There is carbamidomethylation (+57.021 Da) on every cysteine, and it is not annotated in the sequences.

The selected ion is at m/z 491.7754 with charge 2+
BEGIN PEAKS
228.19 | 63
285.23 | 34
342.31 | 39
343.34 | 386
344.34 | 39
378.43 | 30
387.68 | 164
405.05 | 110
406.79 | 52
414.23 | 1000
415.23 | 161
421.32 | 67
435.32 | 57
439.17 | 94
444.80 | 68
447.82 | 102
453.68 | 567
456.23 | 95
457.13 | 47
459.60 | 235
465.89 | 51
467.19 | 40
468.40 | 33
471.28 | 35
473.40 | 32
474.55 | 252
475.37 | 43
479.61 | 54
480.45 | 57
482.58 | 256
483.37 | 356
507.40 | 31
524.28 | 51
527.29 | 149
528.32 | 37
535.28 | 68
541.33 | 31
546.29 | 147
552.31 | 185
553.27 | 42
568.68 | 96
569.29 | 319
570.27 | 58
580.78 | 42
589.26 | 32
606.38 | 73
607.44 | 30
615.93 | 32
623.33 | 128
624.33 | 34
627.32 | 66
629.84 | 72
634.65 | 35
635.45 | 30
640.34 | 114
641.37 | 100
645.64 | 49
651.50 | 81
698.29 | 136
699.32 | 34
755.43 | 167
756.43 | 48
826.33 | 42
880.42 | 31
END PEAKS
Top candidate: LNNNIAPAR (confidence 99%)
Formula: C41H71N15O13 | Monoisotopic mass: 981.5356 Da | Error: +0.7 ppm | Share of listed intensity explained: 47% | Backbone bonds with an ion: 5 of 8 | From protein: Phosphoinositide phospholipase C (CGI_10013004, K1PZR1) | Neutral mass: 981.536 Da | Stretches of unproven order: L1-N2, P7-R9
Fragment annotation: y4 at 414.23; y3 at 343.34; b5 at 569.29; p-18^2+ at 482.58; b5-17 at 552.31; y7 at 755.43; y4 iso1 at 415.23; y5 at 527.29; b6-17 at 623.33; b6 at 640.34; y6 at 641.37; b4 at 456.23; b4-17 at 439.17; b5 iso1 at 570.27; y7 iso1 at 756.43; b5-17 iso1 at 553.27; b3 at 342.31; y5 iso1 at 528.32; a5 at 541.33

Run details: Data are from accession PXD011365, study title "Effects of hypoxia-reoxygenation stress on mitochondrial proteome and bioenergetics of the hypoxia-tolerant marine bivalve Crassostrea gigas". Species sampled: Magallana gigas. Gill mitochondria isolated; total proteins separated by 1D PAGE and in-gel trypsin digested (LTQ Orbitrap Classic), or phosphoproteins enriched with Pro-Q Diamond, short 1D PAGE cleanup, in-gel digestion, StageTips; C18 nanoLC, data-dependent CID MS/MS on LTQ Orbitrap Velos. Sample conditions: material: gill mitochondria; extract: phosphoprotein-enriched mitochondrial proteins. Digestion protease: trypsin. MS2 resolution: low (0.5 m/z tolerance).